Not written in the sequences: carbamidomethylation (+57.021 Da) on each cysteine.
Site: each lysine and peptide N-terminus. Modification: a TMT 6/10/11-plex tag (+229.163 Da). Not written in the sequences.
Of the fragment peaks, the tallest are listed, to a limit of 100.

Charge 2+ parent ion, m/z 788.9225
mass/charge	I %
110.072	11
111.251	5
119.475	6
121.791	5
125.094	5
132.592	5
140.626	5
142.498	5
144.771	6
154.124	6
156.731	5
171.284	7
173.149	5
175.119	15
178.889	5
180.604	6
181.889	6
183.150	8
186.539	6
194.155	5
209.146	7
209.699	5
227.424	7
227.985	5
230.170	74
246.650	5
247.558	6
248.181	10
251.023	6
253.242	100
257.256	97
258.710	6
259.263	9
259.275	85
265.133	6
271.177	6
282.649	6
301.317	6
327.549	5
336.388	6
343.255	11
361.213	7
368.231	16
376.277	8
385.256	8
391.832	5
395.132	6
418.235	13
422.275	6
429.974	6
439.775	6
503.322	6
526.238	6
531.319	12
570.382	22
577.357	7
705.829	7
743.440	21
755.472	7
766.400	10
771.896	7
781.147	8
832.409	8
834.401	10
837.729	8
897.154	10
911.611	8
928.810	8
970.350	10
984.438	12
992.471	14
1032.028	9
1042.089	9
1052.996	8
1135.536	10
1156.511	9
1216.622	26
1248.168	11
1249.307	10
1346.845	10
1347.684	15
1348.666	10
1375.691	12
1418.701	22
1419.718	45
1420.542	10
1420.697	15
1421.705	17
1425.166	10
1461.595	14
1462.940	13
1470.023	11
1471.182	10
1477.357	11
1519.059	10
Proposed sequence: MGIGMDASVTPLR
Match probability: 0.90
Modifications: only the fixed ones
Elemental formula: C64[13C]4H118N17[15N]O20S2
Theoretical neutral mass: 1575.8316 Da
Mass error: -0.7 ppm
Intensity explained: 19%
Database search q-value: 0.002
From protein: Selenide, water dikinase (MGAL_10B046055, A0A8B6EP28)
Protein positions: 7-19
Species: Mytilus galloprovincialis
Peaks accounted for: 175.12 [y1]; 230.17 [cleaved tag]; 271.18 [y2-17]; 361.21 [b1]; 368.23 [y3-17]; 385.26 [y3]; 418.24 [b2]; 503.32 [a3]; 531.32 [b3]; 743.44 [y7]; 834.40 [b6]; 992.47 [b8]; 1216.62 [y12]

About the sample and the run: The sample was prepared from Mytilus galloprovincialis. Experimental condition: run type: fraction series; material: gills; mixed conditions: control, solvent control (acetone) and TDCPP 10 µg/L at 7 and 28 days; extract: high pH reversed-phase peptide fraction; fraction: fraction 6. Digestion enzyme: trypsin. The data come from LTQ Orbitrap Elite.